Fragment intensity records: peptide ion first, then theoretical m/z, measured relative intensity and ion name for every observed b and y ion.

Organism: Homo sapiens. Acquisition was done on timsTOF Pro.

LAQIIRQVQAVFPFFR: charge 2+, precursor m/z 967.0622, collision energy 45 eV
313.187 (100.0) "b3",
426.271 (90.7) "b4",
539.355 (75.0) "b5",
566.309 (45.4) "y4",
1394.769 (25.0) "y11",
1507.853 (11.1) "y12"

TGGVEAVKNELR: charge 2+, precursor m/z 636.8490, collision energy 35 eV
216.098 (50.8) "b3",
288.203 (8.0) "y2",
315.166 (36.9) "b4",
417.246 (5.3) "y3",
444.209 (22.5) "b5",
515.246 (13.9) "b6",
531.289 (27.8) "y4",
614.314 (5.9) "b7",
659.383 (100.0) "y5",
742.409 (24.6) "b8",
758.452 (33.2) "y6",
829.489 (48.1) "y7",
856.452 (5.9) "b9",
958.532 (36.4) "y8",
985.495 (20.3) "b10",
1114.621 (5.9) "y10",
1171.643 (27.8) "y11"

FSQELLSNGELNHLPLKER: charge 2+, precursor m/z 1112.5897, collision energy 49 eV
304.162 (100.0) "y2",
642.393 (52.0) "y5",
718.377 (82.7) "b6",
755.477 (88.0) "y6",
892.536 (56.0) "y7",
1119.663 (14.7) "y9",
1582.786 (40.0) "b14",
1619.886 (72.0) "y14"

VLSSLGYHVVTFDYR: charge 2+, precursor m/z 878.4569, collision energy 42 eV
338.182 (100.0) "y2",
387.224 (20.1) "b4",
453.209 (29.0) "y3",
557.329 (13.0) "b6",
600.278 (12.4) "y4",
701.325 (5.9) "y5",
800.394 (38.5) "y6",
857.452 (11.8) "b8",
899.462 (72.2) "y7",
956.520 (15.4) "b9",
1036.521 (21.9) "y8",
1055.588 (6.5) "b10",
1199.584 (6.5) "y9",
1256.606 (26.6) "y10",
1418.731 (14.8) "b13",
1456.722 (14.2) "y12"